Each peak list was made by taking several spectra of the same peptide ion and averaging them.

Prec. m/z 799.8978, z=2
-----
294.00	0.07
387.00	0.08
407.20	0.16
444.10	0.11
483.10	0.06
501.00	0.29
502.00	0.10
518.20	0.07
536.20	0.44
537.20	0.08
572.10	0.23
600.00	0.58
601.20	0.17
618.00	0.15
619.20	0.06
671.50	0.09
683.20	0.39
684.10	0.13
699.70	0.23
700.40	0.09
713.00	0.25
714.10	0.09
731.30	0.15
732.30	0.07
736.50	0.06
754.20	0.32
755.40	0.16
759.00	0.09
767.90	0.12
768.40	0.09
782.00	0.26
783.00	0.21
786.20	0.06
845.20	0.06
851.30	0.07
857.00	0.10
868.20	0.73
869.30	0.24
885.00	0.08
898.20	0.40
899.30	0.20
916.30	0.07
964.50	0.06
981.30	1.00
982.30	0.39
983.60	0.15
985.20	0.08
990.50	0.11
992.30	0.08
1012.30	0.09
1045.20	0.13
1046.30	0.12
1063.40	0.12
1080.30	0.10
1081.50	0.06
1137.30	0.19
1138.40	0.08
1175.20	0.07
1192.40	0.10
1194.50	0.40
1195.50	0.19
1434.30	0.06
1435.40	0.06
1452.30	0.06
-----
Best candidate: EAGFGGVLNAFELM(ox)K
Confidence: secure
PTMs: oxidation on M14 | Calculated mass: 1597.7810 Da | Bonds covered: 12 of 14 | Protein match: Isocitrate lyase (aceA, P0A9G6) | Location: 159-173
Ions assigned:
294.00 y2
387.00 b4-H2O
407.20 y3
444.10 b5-H2O
501.00 b6-H2O
502.00 b6-H2O 13C
518.20 y4-H2O
536.20 y4
537.20 y4 13C
600.00 b7-H2O
618.00 b7
671.50 y12²⁺
683.20 y5
684.10 y5 13C
699.70 y13²⁺
731.30 b8
732.30 b8 13C
754.20 y6
845.20 b9
851.30 y7-NH3
868.20 y7
869.30 y7 13C
898.20 b10-H2O
916.30 b10
964.50 y8-NH3
981.30 y8
982.30 y8 13C
1063.40 b11
1080.30 y9
1081.50 y9 13C
1137.30 y10
1138.40 y10 13C
1175.20 b12-NH3
1192.40 b12
1194.50 y11
1195.50 y11 13C

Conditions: In terms of species, the sample is from Escherichia coli. MS/MS fragmentation: CID. Fragment m/z values are accurate only to about 0.5.